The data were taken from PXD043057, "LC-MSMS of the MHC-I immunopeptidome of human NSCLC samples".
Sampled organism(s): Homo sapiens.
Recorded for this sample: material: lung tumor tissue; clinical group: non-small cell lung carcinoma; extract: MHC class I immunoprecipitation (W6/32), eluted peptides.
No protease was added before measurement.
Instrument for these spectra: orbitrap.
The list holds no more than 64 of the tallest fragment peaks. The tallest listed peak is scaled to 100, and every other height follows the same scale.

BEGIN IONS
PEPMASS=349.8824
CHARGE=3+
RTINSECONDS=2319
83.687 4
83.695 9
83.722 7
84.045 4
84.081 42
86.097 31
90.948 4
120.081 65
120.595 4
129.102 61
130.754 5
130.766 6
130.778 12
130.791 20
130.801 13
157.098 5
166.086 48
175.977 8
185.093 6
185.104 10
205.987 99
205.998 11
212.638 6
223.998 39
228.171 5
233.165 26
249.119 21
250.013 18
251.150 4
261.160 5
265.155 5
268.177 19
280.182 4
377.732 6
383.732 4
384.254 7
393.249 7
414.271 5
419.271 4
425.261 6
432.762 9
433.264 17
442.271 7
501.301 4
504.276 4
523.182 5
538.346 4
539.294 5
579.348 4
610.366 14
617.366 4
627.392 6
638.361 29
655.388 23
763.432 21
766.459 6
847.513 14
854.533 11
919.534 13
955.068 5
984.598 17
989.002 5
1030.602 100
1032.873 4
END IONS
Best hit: KRPSSVKVF
Confidence: confident
Alternatives: nothing close
Molecular formula: C48H82N14O12
Calculated mass: 1046.6237 Da
Error: +1.6 ppm
Share of listed intensity explained: 32%
Bonds covered: 6 of 8
Protein match: Heterogeneous nuclear ribonucleoprotein L (HNRNPL, P14866)
Taxon: Homo sapiens
Order not shown by the fragments: P3-S4, S5-V6
Fragment assignments: immonium K-NH3 at 84.081; immonium F at 120.081; y1 at 166.086; y2 at 265.155; b2-NH3 at 268.177; b7-NH3²⁺ at 383.732; y3 at 393.249; int. SVKV at 414.271; b8-NH3²⁺ at 433.264; b5-NH3 at 539.294; y5 at 579.348; a6 at 627.392; b6-NH3 at 638.361; b6 at 655.388; y7 at 763.432; b7-NH3 at 766.459; y8 at 919.534